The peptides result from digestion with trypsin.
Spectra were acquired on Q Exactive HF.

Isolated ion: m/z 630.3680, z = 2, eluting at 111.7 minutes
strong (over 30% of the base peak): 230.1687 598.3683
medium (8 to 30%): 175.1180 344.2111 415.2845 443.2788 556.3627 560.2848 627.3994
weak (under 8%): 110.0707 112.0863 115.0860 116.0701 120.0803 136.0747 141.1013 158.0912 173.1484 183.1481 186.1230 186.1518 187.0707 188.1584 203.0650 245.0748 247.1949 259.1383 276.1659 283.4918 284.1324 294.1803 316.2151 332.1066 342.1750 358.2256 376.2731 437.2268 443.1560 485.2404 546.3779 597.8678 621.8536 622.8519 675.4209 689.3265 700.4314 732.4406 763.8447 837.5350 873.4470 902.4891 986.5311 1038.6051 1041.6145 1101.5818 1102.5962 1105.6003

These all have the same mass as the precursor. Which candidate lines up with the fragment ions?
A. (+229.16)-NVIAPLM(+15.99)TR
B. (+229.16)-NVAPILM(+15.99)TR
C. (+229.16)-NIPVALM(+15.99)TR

Answer: A ((+229.16)-NVIAPLM(+15.99)TR). b and y ions matched to peaks: 7 for A, 5 for B and 4 for C.

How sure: 99%
Annotated peaks: 112.0863: R-NH3 immonium, 158.0912: y1-NH3, 175.1180: y1, 230.1687: tag ion, 259.1383: y2-NH3, 276.1659: y2, 316.2151: a1, 344.2111: b1, 415.2845: a2, 443.2788: b2, 556.3627: b3, 598.3683: parent-CH4SO^2, 621.8536: parent-NH3^2, 627.3994: b4, 837.5350: b6